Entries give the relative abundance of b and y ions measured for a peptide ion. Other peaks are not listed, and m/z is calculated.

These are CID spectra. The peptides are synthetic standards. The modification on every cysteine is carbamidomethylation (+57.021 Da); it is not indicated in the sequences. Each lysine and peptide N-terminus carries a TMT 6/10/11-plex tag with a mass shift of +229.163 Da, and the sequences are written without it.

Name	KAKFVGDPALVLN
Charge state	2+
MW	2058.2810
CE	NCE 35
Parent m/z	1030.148
# m/e,Abundance,Annotation
587.43,2,b1
626.39,4,y6
659.94,1,b6^2
717.46,100,b7^2
765.98,1,b8^2
801.50,12,b9^2
858.04,33,b10^2
907.58,47,b11^2
964.12,31,b12^2
1162.79,1,b4
1261.86,3,b5
1433.91,21,b7

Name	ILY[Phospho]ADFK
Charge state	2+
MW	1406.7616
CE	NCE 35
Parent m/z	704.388
# m/e,Abundance,Annotation
343.25,19,b1
376.28,9,y1
456.34,11,b2
523.34,100,y2
533.26,3,y6^2
638.37,5,y3
709.41,3,y4
770.41,4,b4
885.43,94,b5
952.44,10,y5
1032.50,7,b6
1065.52,28,y6

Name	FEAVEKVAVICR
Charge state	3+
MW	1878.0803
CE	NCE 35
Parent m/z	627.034
# m/e,Abundance,Annotation
274.15,1,y4^2
335.15,5,y2
377.24,10,b1
448.23,7,y3
506.28,20,b2
537.84,45,y7^2
547.30,8,y4
577.32,13,b3
581.85,33,b6^2
602.36,17,y8^2
618.34,15,y5
631.38,14,b7^2
651.89,12,y9^2
666.90,42,b8^2
676.39,10,b4
687.41,35,y10^2
716.43,100,b9^2
717.41,18,y6
751.93,34,y11^2
772.98,50,b10^2
805.43,16,b5
852.99,42,b11^2
1074.67,1,y7
1203.71,2,y8